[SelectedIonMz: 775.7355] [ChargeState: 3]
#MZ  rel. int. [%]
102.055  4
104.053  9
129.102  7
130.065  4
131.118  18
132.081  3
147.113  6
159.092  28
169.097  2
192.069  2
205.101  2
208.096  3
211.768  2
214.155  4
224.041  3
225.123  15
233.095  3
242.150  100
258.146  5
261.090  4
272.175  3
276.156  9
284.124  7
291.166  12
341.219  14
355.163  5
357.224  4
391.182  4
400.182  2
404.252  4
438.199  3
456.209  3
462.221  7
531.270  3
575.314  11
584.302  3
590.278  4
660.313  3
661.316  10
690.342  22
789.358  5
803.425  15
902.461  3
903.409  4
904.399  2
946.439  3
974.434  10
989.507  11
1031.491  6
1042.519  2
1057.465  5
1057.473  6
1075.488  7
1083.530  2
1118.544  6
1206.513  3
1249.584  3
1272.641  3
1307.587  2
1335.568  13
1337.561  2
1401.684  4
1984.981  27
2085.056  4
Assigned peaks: 147.113 -> y(1); 276.156 -> y(2); 391.182 -> y(3); 462.221 -> y(4); 590.278 -> y(5); 661.316 -> y(6); 902.461 -> y(8); 1031.491 -> y(9); 1272.641 -> y(11); 1401.684 -> y(12); 1984.981 -> y(18); 242.150 -> b(2); 341.219 -> b(3); 129.102 -> y(1)-H2O; 258.146 -> y(2)-H2O; 225.123 -> b(2)-NH3; 214.155 -> a(2); 169.097 -> internal PA; 284.124 -> internal PAD; 355.163 -> internal PADA; 456.209 -> internal PADAT; 584.302 -> internal PADATK; 102.055 -> imm(E)
Candidate peptides:
  LQVPADATKEQLEQLAQADEK [99%]
PTMs: none | Calculated monoisotopic mass: 2324.1860 Da | Error: -0.6 ppm | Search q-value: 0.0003 | Protein: Leucine--tRNA ligase (leuS, P36430) | Location: 758-778 | Protein's organism: Bacillus subtilis | Residues the ladder does not order: L1-Q2, P4-K9, Q11-L12, Q14-L15

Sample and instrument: The sample was taken from Bacillus subtilis subsp. subtilis str. 168. Recorded for this sample: strain: 168. Enzyme used for proteolysis: trypsin. The mass spectrometer used for acquisition was Q Exactive.